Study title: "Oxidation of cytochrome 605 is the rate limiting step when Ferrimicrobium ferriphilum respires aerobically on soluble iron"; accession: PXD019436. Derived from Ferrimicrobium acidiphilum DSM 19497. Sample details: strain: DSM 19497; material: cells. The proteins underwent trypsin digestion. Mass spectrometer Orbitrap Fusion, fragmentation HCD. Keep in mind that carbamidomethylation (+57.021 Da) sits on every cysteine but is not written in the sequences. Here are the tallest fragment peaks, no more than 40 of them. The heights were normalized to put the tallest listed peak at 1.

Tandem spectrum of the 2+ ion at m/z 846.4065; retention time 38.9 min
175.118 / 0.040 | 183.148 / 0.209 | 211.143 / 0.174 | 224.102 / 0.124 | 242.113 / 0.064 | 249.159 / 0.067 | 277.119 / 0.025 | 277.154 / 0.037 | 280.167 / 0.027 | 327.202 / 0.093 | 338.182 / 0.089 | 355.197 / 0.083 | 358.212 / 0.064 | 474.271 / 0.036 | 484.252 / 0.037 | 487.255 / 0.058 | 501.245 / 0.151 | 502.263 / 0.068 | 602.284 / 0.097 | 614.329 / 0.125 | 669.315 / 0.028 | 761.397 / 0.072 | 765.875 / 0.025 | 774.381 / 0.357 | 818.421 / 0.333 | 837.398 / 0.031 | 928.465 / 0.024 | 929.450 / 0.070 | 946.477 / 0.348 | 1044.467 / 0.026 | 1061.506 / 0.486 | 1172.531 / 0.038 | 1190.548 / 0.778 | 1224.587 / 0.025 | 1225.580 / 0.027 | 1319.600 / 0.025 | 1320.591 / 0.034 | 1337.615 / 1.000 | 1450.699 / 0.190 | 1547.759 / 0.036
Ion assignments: y(1) +R at 175.118; y(2) +Y at 338.182; y(3) +Y at 501.245; y(4) +L at 614.329; y(5) +F at 761.397; y(6) +G at 818.421; y(7) +Q at 946.477; y(8) +D at 1061.506; y(9) +E at 1190.548; y(10) +F at 1337.615; y(10)++ at 669.315; y(11) +L at 1450.699; y(12) +P at 1547.759; y(12)++ at 774.381; b(3) +GSP at 242.113; b(4) +L at 355.197; b(5) +F at 502.263; y(7)-NH3 at 929.450; y(9)-H2O at 1172.531; y(10)-H2O at 1319.600; y(10)-NH3 at 1320.591; b(3)-H2O at 224.102; b(5)-H2O at 484.252; a(4) at 327.202; a(5) at 474.271; precursor-H2O++ at 837.398; int. PL-CO at 183.148; int. PL at 211.143; int. LY-CO at 249.159; int. FE at 277.119; int. LY at 277.154; int. PLF at 358.212; int. PLFE at 487.255; int. PLFED at 602.284
First choice: GSPLFEDQGFLYYR
Certainty: 99%
Close rivals: -
Elemental formula: C80H110N18O23
Calculated mass: 1690.7991 Da
Precursor mass error: -0.4 ppm
Backbone bonds with an ion: 12 of 13
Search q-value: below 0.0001
Source protein: Putative ABC transporter-binding protein (FEAC_27220, A0A0D8FQH5)
Position in protein: 158-171
Taxon: Ferrimicrobium acidiphilum
Termini: one end was not made by the enzyme